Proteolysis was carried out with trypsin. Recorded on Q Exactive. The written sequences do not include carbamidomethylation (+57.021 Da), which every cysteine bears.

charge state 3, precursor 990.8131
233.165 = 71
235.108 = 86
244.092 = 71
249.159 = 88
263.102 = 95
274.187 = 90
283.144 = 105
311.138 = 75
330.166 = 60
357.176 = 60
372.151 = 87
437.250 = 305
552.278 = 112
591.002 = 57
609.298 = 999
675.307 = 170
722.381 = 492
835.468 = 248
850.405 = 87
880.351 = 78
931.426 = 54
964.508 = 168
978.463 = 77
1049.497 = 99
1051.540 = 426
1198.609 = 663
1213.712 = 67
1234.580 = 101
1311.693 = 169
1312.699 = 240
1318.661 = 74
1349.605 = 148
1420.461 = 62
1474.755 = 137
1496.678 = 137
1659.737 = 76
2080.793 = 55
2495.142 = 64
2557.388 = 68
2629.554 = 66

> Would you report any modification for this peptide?
No modifications to list.

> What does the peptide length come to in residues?
Number of residues: 25.

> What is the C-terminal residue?
R (arginine).

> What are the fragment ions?
y2	274.187
y3	437.250
y4	552.278
y5	609.298
y6	722.381
y7	835.468
y8	964.508
y9	1051.540
y10	1198.609
y11	1311.693
y12	1474.755
b3	357.176
b7	850.405
b8	978.463
b9	1049.497
b11	1234.580
b12	1349.605
b12(2+)	675.307
b13	1496.678
b14	1659.737
internal FS	235.108
internal DQ	244.092
internal DF	263.102
internal FY-CO	283.144
internal FY	311.138
internal SEL	330.166
internal QDQ	372.151
y11 13C	1312.699

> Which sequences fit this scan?
1. IDQLHQDQANADFYLFSELLGDYVR 0.99

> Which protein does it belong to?
Sorting nexin-2 (snx2, A0A8C4H7C0), residues 381 to 405.